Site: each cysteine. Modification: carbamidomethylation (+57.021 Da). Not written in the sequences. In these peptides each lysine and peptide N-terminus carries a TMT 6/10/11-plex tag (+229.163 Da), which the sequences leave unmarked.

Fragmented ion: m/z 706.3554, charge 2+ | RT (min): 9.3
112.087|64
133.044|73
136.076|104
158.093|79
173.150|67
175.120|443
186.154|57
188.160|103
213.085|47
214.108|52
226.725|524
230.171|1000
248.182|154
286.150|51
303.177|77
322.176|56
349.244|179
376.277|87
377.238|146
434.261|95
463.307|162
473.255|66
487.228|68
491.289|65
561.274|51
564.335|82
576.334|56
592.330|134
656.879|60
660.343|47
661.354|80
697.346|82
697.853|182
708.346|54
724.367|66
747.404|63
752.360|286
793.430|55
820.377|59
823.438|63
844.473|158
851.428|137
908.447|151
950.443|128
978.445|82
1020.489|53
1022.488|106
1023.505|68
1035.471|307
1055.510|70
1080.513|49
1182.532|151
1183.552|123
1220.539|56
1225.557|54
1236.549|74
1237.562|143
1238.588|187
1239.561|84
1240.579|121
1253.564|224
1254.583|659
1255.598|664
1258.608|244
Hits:
  FGGTCVGNSQR 0.99
Molecular formula: C55[13C]4H95N18[15N]O19S
Error: +6.1 ppm
Backbone bonds with an ion: 10 of 10
Order not fixed by the main ion series: none
Marked peaks:
112.087  imm. R-NH3
133.044  imm. C(cam)
158.093  y1-NH3
175.120  y1
230.171  cleaved tag
286.150  y2-NH3
303.177  y2
349.244  a1
377.238  b1
434.261  b2
487.228  y4-NH3
491.289  b3
561.274  y5
564.335  a4
592.330  b4
660.343  y6
697.346  prec-H2O++
724.367  a5
752.360  b5
820.377  y7
823.438  a6
851.428  b6
908.447  b7
978.445  y9
1022.488  b8
1023.505  b8 M+1
1035.471  y10
1220.539  b10-NH3

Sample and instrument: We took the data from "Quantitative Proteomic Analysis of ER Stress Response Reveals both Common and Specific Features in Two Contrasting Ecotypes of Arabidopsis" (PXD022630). Sample: Arabidopsis thaliana. Sample conditions: material: whole seedlings. The protease here was trypsin. Acquisition details: instrument Q Exactive, fragmentation HCD.